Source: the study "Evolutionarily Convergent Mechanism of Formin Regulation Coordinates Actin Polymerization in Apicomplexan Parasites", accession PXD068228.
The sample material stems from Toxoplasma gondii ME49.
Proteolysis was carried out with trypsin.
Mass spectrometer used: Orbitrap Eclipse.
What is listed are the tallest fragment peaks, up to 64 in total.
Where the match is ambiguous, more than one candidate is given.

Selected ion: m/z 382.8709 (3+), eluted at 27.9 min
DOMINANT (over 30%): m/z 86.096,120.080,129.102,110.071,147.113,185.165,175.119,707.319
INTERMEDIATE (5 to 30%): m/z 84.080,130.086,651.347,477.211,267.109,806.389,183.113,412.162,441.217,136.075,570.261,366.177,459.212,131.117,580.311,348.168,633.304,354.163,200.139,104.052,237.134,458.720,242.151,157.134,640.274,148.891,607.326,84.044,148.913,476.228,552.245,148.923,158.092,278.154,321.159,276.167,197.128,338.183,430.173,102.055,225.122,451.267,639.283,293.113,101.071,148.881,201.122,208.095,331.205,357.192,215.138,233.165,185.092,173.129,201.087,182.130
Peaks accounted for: 147.11 y1 +K, 278.15 y2 +M, 441.22 y3 +Y, 570.26 y4 +E, 707.32 y5 +H, 354.16 y5 2+, 806.39 y6 +V, 129.10 y1-H2O, 130.09 y1-NH3, 552.25 y4-H2O, 458.72 y7-H2O 2+, 459.21 y7-NH3 2+, 185.17 a2, 237.13 internal VH, 242.15 internal IQ, 267.11 internal HE, 293.11 internal EY, 348.17 internal VHE-H2O, 366.18 internal VHE, 412.16 internal HEY-H2O, 430.17 internal HEY, 84.04 imm. E-H2O, 84.08 imm. K-NH3, 86.10 imm. L/I, 101.07 imm. Q, 102.06 imm. E, 104.05 imm. M, 110.07 imm. H, 136.08 imm. Y
Candidate peptides:
#1 VIQVHEYMK - very strong, 99%
Elemental formula: C52H83N13O14S | Backbone bonds with an ion: 6 of 8 | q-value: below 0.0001 | Protein: Uncharacterized protein (TGME49_215430, A0A125YME7) | Residues: 151-159 | Order not fixed by the main ion series: V1-Q3